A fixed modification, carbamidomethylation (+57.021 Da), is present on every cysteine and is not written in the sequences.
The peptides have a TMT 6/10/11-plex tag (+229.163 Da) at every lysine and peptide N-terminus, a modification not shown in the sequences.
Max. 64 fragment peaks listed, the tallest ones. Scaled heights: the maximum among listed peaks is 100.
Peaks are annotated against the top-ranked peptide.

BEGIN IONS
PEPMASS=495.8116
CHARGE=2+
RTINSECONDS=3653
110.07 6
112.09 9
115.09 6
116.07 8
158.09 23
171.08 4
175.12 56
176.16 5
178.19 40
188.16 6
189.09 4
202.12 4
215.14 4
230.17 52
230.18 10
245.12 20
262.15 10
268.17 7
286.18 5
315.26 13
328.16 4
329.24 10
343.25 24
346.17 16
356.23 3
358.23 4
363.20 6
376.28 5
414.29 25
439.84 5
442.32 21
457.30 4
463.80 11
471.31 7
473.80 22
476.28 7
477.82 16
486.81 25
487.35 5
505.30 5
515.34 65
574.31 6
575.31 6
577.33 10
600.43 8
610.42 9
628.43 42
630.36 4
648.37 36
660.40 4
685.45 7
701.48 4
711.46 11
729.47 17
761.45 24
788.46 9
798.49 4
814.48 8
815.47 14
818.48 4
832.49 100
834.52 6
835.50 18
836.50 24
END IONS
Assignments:
b3 515.34
y1 175.12
tag ion 230.17
b4 628.43
y6 648.37
precursor-H2O++ 486.81
b2 414.29
b1 343.25
y1-NH3 158.09
y2-NH3 245.12
b5 729.47
y3-NH3 346.17
a1 315.26
b5-H2O 711.46
y5 577.33
y2 262.15
b4-H2O 610.42
imm(R-NH3) 112.09
a4 600.43
y4 476.28
int(ATL-H2O) 268.17
y3 363.20
int(ATL) 286.18
a3 487.35
int(TS) 189.09
y6-H2O 630.36
int(TL) 215.14
a5 701.48
b6-H2O 798.49
int(TS-H2O) 171.08
Top hit: LATLTSR
Estimated probability: 0.99
Mods: only the fixed ones; Elemental formula: C40[13C]4H80N11[15N]O13; Theoretical neutral mass: 989.6072 Da; Mass error: +1.4 ppm; Protein: Protein phosphatase 1 regulatory subunit 12B (PPP1R12B, O60237); Species: Homo sapiens; Order taken from the database: none

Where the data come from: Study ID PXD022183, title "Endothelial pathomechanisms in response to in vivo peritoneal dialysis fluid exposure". The sample was obtained from Homo sapiens. Digestion: trypsin. Instrument: Q Exactive (fragmentation by HCD).